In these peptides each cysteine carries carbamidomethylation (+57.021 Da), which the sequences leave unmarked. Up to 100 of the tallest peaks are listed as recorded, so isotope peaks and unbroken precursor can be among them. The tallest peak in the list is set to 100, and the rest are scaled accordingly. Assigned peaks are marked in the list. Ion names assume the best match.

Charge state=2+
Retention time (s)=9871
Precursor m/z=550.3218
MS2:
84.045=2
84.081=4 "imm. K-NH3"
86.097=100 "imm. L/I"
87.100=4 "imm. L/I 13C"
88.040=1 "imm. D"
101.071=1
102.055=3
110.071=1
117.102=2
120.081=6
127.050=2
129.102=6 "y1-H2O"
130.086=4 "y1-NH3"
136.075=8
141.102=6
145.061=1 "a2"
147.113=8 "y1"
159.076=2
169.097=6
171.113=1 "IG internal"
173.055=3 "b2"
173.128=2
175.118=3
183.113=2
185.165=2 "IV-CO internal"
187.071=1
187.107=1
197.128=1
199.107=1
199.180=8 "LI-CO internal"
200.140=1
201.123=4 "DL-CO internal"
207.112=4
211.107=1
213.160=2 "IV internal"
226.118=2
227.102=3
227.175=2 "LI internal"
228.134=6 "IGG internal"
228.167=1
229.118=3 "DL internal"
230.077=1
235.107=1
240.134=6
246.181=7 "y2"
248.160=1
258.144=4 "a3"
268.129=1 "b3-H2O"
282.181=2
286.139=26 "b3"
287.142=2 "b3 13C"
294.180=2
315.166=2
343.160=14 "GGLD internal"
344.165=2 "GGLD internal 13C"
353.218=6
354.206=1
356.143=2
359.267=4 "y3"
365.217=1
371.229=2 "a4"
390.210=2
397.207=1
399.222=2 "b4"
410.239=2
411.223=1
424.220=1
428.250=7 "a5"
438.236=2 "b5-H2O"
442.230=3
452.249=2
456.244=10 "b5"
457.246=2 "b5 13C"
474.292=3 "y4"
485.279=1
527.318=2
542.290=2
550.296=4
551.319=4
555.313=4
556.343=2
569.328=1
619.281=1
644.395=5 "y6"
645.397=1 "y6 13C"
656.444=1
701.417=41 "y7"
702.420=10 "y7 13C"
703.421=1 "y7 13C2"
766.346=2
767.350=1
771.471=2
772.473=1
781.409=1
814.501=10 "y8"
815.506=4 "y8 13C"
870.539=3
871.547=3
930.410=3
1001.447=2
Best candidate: GDLIGGLDIVK - 99%
Modifications: none
Elemental formula: C49H86N12O16
Theoretical neutral mass: 1098.6285 Da
Mass error: +0.5 ppm
Protein's organism: Danio rerio
Measured neutral mass: 1098.629 Da
Residues whose order the peaks leave open: G1-D2, G6-L7

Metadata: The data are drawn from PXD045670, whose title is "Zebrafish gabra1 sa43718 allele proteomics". The sample derives from Danio rerio. Experimental condition: material: whole brain homogenate. Proteins were cut into peptides with trypsin. The data come from Q Exactive.